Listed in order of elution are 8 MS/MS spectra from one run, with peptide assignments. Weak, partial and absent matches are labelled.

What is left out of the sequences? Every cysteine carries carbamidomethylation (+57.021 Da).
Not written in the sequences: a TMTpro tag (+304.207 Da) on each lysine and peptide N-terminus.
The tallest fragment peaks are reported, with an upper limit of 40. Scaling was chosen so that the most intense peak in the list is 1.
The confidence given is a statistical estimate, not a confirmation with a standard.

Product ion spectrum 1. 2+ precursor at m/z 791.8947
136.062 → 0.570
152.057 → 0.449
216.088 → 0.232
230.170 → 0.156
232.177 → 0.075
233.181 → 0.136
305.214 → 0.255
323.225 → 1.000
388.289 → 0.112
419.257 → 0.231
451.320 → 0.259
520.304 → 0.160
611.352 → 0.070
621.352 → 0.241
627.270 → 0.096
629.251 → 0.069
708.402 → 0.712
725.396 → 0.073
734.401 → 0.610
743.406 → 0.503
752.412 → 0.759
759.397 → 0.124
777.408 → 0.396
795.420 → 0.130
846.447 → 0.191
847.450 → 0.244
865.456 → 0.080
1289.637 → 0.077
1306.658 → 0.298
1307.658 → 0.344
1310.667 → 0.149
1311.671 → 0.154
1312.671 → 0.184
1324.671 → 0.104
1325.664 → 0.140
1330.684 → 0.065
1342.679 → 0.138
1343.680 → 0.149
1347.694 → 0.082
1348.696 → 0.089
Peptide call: NTTSS(ph)PCK (likely); NTTS(ph)SPCK (unlikely)
Protein: Retinoic acid-induced protein 1 (RAI1, Q7Z5J4)
Location: 1547-1554
Matched peaks, taking the likeliest candidate: 305.214 is tag ion, 419.257 is b1, 451.320 is y1, 520.304 is b2, 611.352 is y2, 621.352 is b3, 708.402 is y3, 777.408 is b5-H3PO4

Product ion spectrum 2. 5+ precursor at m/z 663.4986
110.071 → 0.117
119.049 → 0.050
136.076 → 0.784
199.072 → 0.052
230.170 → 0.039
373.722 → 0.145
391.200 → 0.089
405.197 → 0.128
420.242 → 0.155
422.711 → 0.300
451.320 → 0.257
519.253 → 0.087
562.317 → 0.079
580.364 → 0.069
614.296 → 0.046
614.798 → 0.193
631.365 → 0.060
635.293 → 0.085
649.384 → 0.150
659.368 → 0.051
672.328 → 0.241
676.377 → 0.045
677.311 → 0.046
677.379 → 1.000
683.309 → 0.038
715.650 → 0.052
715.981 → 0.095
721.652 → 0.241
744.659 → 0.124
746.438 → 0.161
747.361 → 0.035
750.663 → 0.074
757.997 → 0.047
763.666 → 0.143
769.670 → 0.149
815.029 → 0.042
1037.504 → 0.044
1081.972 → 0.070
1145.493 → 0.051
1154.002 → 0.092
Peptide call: DHDHLDNHRESENSGDSGYPS(ph)EK (confident)
Formula: C121[13C]14H204N37[15N]4O54P
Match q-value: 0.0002
Protein: Eukaryotic elongation factor 2 kinase (EEF2K, O00418)
Location: 425-447
Matched peaks: 110.071 is imm H, 136.076 is imm Y, 373.722 is y4-H3PO4^2, 405.197 is b4^2, 420.242 is b1, 422.711 is y4^2, 451.320 is y1, 519.253 is b6^2, 580.364 is y2, 635.293 is b13^3, 649.384 is y3-H3PO4, 672.328 is b3, 683.309 is b15^3, 721.652 is b16^3, 746.438 is y4-H3PO4, 747.361 is y3, 750.663 is b17^3, 769.670 is b18^3, 1037.504 is b6, 1081.972 is b16^2, 1145.493 is b18-NH3^2, 1154.002 is b18^2

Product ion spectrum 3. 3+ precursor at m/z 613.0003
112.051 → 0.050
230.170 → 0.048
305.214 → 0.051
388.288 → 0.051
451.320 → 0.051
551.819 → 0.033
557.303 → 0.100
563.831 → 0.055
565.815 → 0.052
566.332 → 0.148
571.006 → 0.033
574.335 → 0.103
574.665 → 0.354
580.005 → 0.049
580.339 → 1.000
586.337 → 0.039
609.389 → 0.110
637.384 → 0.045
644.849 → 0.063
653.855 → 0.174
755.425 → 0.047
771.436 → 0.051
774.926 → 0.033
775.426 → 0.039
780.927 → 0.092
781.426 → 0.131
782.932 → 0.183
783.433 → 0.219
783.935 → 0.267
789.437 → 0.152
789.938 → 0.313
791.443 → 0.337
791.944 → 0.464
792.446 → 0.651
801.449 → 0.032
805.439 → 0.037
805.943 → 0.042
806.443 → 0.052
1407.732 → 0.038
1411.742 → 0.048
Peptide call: S(ph)SLSRERGEK (unlikely); SSLS(ph)RERGEK (unlikely); SS(ph)LSRERGEK (unlikely)
Matched peaks, taking the likeliest candidate: 305.214 is tag ion, 451.320 is y1, 551.819 is b7-H3PO4^2, 574.335 is y7-H2O^2, 580.339 is p-H3PO4^3, 637.384 is y3, 644.849 is b9-H3PO4^2

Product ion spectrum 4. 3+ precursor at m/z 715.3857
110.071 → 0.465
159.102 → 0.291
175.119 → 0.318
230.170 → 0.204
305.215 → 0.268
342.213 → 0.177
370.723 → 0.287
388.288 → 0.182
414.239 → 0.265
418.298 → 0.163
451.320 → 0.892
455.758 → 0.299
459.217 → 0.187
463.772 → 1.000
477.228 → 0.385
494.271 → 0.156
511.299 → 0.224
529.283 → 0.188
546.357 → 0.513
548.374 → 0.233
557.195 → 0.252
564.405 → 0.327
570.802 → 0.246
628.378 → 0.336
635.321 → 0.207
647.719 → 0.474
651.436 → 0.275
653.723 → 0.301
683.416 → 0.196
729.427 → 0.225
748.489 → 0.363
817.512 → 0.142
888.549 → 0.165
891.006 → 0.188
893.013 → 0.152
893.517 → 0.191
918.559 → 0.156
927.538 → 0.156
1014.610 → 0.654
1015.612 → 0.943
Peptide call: LQHGSTETAS(ph)PSIK (probable)
Formula: C77[13C]14H153N20[15N]4O32P
Protein: Neuron navigator 1 (NAV1, Q8NEY1)
Location: 1256-1269
Matched peaks: 110.071 is imm H, 305.215 is tag ion, 342.213 is b3^2, 370.723 is b4^2, 414.239 is b5^2, 418.298 is b1, 451.320 is y1, 455.758 is b6-H2O^2, 529.283 is b7^2, 546.357 is b2, 564.405 is y2, 570.802 is b8-H2O^2, 651.436 is y3, 683.416 is b3, 748.489 is y4, 817.512 is y5-H3PO4, 888.549 is y6-H3PO4

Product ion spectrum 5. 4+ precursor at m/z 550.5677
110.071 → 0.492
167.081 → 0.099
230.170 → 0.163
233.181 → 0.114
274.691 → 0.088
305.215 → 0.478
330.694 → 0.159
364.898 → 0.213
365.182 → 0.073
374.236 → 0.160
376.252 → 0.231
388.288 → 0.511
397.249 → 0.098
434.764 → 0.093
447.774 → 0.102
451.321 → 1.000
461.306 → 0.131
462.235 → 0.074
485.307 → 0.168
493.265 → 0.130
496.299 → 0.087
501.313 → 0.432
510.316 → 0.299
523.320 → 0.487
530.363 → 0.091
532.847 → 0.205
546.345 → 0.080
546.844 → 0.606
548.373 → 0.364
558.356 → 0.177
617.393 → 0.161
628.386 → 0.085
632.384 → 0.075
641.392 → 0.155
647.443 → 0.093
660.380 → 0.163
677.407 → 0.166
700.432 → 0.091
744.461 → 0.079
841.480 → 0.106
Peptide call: AFHKPPPTS(ph)PK (probable)
Formula: C81[13C]21H163N18[15N]6O26P
Protein: IQ domain-containing protein E (IQCE, Q6IPM2)
Location: 34-44
Matched peaks: 110.071 is imm H, 274.691 is y2^2, 305.215 is tag ion, 330.694 is b3^2, 364.898 is b4^3, 376.252 is b1, 397.249 is b5^3, 451.321 is y1, 523.320 is b2, 530.363 is y2-H2O, 546.844 is b4^2, 548.373 is y2, 617.393 is y3-H3PO4, 632.384 is a3, 660.380 is b3

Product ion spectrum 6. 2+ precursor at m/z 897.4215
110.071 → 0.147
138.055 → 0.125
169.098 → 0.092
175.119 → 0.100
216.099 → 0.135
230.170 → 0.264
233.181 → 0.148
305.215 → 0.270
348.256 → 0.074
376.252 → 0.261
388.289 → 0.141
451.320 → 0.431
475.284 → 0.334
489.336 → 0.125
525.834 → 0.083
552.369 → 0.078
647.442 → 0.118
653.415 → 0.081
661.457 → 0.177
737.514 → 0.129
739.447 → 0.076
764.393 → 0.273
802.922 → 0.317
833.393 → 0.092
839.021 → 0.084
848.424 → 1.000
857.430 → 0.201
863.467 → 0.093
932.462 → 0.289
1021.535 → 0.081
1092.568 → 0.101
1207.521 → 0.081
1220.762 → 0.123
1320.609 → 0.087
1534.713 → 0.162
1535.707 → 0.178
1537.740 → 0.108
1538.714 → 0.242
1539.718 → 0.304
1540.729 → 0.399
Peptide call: ALCDVGTAIS(ph)CSR (possible); ALCDVGTAISCS(ph)R (possible)
Protein: Vitamin K epoxide reductase complex subunit 1 (VKORC1, Q9BQB6)
Location: 41-53
Matched peaks, taking the likeliest candidate: 175.119 is y1, 305.215 is tag ion, 348.256 is a1, 376.252 is b1, 489.336 is b2, 764.393 is b4, 833.393 is y8-H3PO4, 848.424 is p-H3PO4^2, 863.467 is b5, 932.462 is y9-H3PO4, 1021.535 is b7, 1092.568 is b8, 1207.521 is y11-H3PO4, 1320.609 is y12-H3PO4

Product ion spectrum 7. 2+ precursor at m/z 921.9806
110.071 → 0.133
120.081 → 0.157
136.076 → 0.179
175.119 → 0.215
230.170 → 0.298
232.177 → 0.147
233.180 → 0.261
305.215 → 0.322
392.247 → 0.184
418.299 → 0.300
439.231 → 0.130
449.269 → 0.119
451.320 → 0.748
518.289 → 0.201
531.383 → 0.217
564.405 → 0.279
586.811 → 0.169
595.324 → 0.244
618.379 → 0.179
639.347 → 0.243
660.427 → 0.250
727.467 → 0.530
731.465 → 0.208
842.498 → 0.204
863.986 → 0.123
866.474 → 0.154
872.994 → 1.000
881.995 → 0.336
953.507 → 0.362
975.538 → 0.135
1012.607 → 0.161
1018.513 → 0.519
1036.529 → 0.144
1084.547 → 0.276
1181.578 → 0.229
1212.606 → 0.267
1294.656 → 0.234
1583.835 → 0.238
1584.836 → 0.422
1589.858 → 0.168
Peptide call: SGS(ph)NTGLDYIK (probable); SGSNT(ph)GLDYIK (unlikely)
Formula: C65[13C]14H130N15[15N]4O28P
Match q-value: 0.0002
Protein: Histamine H1 receptor (HRH1, P35367)
Location: 378-388
Matched peaks, taking the likeliest candidate: 136.076 is imm Y, 305.215 is tag ion, 392.247 is b1, 449.269 is b2, 451.320 is y1, 518.289 is b3-H3PO4, 564.405 is y2, 727.467 is y3, 842.498 is y4, 872.994 is p-H3PO4^2, 1012.607 is y6, 1018.513 is b8-H3PO4, 1181.578 is b9-H3PO4, 1294.656 is b10-H3PO4

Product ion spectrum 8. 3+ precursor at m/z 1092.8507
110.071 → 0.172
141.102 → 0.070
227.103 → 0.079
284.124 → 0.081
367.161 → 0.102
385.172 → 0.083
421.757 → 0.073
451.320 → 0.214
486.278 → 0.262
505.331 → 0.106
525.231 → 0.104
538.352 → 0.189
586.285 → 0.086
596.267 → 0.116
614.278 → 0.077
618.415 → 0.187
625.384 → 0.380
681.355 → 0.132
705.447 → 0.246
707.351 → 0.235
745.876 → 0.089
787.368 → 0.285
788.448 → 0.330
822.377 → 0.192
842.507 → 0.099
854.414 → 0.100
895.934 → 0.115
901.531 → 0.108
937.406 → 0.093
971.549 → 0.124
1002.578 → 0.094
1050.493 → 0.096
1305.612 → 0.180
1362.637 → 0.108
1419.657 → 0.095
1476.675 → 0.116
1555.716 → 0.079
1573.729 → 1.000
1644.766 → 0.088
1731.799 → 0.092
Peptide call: SLLSHEFQDETDT(ph)EEETLYSSK (probable); SLLSHEFQDET(ph)DTEEETLYSSK (unlikely)
Formula: C126[13C]14H217N28[15N]4O55P
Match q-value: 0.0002
Protein: Carboxypeptidase D (CPD, O75976)
Location: 1358-1379
Matched peaks, taking the likeliest candidate: 110.071 is imm H, 421.757 is b5^2, 451.320 is y1, 486.278 is b6^2, 505.331 is b2, 538.352 is y2, 618.415 is b3, 625.384 is y3, 681.355 is b9^2, 705.447 is b4, 745.876 is b10^2, 788.448 is y4, 842.507 is b5, 901.531 is y5, 971.549 is b6, 1002.578 is y6

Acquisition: The biological source of the sample is Homo sapiens. The study asks how 3D spheroid culture, which mimics malignant peritoneal effusion, changes the proteome and phosphoproteome of high grade endometrial carcinoma cells, and whether the kinase MAPK14 (p38a) is needed for these changes. Wild type and MAPK14 knockout HEC-50B cells were grown as 2D monolayers or 3D spheroids for 12 days in biological triplicate, then TMTpro 16plex labelled and pooled. These runs are the phosphopeptide-enriched fractions of the pooled plex. Sample details: strain: HEC-50B; material: cells; time: 12 days culture; extract: phosphopeptides (Fe-NTA enrichment); mixed conditions: wild type and MAPK14 knockout, 2D monolayer and 3D spheroid; fraction: 3. Protease used: trypsin. Acquisition: HCD on Orbitrap Exploris 480.